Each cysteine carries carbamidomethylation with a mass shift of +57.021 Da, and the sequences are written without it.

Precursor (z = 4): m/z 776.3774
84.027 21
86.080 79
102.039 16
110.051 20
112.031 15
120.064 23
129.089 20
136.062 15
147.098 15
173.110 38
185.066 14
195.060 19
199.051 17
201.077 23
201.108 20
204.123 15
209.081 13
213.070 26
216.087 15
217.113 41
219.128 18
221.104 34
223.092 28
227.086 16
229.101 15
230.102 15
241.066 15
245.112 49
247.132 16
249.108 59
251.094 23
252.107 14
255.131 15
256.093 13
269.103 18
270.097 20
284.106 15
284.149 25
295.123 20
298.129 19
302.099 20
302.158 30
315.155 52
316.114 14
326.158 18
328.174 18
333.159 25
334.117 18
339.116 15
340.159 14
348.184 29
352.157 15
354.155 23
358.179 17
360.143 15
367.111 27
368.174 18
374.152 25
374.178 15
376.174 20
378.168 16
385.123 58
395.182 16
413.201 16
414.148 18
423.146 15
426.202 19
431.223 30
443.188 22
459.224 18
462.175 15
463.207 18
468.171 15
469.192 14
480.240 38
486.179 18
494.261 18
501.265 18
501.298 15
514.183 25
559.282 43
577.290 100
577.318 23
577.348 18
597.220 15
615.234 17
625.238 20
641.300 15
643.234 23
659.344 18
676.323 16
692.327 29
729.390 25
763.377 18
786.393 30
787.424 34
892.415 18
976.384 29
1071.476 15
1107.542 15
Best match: TVTFVELPDGDEESYTIVGSAEADPFEGK
Confidence: low, 60%
Marked peaks: 480.240 is y(4), 577.290 is y(5), 692.327 is y(6), 763.377 is y(7), 892.415 is y(8), 559.282 is y(5)-H2O, 431.223 is b(4)-H2O, 659.344 is b(6)-H2O

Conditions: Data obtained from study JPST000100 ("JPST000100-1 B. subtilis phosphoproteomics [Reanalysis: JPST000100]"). Organism: Bacillus subtilis. Recorded for this sample: extract: phosphopeptide enrichment. For digestion, trypsin was used. Acquired on TripleTOF 5600.